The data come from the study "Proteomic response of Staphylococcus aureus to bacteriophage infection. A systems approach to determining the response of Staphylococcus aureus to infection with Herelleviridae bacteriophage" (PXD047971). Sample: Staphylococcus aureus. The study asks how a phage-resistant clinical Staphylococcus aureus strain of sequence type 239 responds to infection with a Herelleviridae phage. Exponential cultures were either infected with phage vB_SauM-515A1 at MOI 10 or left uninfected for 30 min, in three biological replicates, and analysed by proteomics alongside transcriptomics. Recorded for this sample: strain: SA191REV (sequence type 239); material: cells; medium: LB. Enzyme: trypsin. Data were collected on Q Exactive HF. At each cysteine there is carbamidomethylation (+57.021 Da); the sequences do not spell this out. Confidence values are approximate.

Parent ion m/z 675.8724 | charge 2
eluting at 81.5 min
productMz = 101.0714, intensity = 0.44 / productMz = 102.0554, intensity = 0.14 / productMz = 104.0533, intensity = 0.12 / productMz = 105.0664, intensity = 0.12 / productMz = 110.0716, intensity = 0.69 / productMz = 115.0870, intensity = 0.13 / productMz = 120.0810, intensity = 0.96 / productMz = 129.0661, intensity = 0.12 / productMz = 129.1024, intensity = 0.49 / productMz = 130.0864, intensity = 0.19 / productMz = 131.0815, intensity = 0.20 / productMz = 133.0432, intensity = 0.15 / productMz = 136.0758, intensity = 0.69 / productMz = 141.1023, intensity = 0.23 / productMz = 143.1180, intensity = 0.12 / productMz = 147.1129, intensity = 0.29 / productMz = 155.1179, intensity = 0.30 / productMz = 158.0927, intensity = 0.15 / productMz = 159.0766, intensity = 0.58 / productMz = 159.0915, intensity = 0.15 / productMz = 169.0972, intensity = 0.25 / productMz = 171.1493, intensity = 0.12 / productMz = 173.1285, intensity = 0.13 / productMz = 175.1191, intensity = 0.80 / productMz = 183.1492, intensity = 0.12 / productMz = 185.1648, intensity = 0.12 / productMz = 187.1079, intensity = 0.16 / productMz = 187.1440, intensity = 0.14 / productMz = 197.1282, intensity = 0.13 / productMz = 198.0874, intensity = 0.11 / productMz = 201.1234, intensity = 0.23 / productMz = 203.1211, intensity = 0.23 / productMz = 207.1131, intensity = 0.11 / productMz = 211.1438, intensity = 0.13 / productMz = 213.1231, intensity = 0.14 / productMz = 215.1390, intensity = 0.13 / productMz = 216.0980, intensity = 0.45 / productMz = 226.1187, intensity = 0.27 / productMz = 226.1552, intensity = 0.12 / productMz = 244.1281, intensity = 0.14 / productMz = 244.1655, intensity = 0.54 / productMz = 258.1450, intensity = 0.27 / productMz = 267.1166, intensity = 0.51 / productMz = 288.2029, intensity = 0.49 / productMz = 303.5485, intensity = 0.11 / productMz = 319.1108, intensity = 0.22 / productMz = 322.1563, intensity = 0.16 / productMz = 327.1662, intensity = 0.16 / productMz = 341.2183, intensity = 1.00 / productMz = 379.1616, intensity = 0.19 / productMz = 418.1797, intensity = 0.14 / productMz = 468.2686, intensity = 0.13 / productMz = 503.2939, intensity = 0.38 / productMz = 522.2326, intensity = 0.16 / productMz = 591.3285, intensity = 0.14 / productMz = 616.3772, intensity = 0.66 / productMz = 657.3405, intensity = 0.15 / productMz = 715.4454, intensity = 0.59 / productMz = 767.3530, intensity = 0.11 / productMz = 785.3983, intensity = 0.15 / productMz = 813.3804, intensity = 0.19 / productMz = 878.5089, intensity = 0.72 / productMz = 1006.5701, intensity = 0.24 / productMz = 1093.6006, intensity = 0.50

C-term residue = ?
Arginine (R)

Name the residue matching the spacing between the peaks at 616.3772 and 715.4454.
Here the gap is 99.0682, a match for valine (V) with its residue mass of 99.0684.

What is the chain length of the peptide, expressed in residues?
12 amino acid residues.

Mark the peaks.
ion	m/z
Imm-Q	101.0714
a2	131.0815
Imm-Y	136.0758
y1-NH3	158.0927
b2	159.0766
y1	175.1191
int GVS-H2O	226.1187
int GVS	244.1281
b3	258.1450
y2	288.2029
b4-H2O	327.1662
int SQY	379.1616
y4	503.2939
y5	616.3772
y6	715.4454
y7	878.5089
y8	1006.5701
y9	1093.6006

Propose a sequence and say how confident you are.
TGVSQYVLSQLR
P(correct): 0.99

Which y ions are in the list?
y1, y2, y4, y5, y6, y7, y8 and y9.